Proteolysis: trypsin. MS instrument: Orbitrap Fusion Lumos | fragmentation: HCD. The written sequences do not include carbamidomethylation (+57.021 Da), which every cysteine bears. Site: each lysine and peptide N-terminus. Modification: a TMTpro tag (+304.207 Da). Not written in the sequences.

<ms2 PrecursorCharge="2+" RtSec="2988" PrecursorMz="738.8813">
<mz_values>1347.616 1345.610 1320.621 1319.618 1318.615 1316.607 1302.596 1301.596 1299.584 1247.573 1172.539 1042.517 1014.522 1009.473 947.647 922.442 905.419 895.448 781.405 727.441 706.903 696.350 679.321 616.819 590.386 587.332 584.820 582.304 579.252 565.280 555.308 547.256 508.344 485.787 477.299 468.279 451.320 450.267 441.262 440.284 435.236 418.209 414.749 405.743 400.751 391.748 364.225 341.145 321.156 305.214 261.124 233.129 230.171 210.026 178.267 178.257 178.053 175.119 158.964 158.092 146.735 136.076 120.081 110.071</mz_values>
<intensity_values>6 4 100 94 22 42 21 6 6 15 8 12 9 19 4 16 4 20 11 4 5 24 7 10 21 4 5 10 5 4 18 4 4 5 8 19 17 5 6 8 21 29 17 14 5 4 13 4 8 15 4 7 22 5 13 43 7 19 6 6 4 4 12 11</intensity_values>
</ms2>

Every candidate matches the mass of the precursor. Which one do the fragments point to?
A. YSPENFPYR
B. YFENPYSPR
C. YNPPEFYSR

Best fit: A

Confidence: 0.90
Assigned peaks: 418.209 [y3-NH3], 696.350 [y5], 435.236 [y3], 895.448 [b5], 175.119 [y1], 1009.473 [y8], 468.279 [b1], 555.308 [b2], 922.442 [y7], 305.214 [whole tag], 1042.517 [b6], 120.081 [immonium F], 781.405 [b4], 582.304 [y4], 1014.522 [a6], 440.284 [a1], 321.156 [y2-NH3], 679.321 [y5-NH3], 158.092 [y1-NH3], 905.419 [y7-NH3], 565.280 [y4-NH3], 341.145 [int. PEN], 136.076 [immonium Y]